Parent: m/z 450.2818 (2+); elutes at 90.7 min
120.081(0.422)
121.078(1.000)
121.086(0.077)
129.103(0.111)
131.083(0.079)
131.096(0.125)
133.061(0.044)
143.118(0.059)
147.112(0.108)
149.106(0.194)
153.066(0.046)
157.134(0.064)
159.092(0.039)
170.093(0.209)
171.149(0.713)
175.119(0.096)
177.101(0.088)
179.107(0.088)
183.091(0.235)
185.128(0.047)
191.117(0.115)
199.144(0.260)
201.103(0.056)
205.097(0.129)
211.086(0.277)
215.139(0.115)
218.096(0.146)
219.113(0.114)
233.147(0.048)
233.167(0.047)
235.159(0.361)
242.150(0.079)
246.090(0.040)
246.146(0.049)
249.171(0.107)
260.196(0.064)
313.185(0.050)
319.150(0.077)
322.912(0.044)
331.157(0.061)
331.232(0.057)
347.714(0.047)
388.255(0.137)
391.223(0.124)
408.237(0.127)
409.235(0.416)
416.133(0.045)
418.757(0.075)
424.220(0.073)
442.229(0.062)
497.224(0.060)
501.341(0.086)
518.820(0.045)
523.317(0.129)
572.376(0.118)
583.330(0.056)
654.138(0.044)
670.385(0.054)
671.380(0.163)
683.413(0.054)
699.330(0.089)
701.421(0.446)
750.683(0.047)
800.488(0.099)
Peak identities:
* 147.11 = y1
* 260.20 = y2
* 331.23 = y3
* 388.26 = y4
* 501.34 = y5
* 572.38 = y6
* 701.42 = y7
* 800.49 = y8
* 199.14 = b2
* 129.10 = y1-H2O
* 683.41 = y7-H2O
* 171.15 = a2
* 242.15 = internal-AIG
* 313.19 = internal-AIGA
Match: VVEAIGALK
Assignment confidence: 0.99
Alternatives: nothing close
Modified residues: none | Molecular formula: C41H74N10O12 | Precursor error: +0.3 ppm | Explained intensity: 27% | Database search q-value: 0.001 | Cleavage: one end was not made by the enzyme | Order not fixed by the main ion series: none

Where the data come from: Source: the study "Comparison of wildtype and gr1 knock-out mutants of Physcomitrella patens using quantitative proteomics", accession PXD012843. Sample from Physcomitrium patens. Sample details: material: protonema; treatment: high light; time: 1 h; mixed genotypes: wild type background (plastid roGFP2 sensor line) and gr1 knockout. For digestion, trypsin was used. The instrument was Q Exactive, and the fragmentation method was HCD.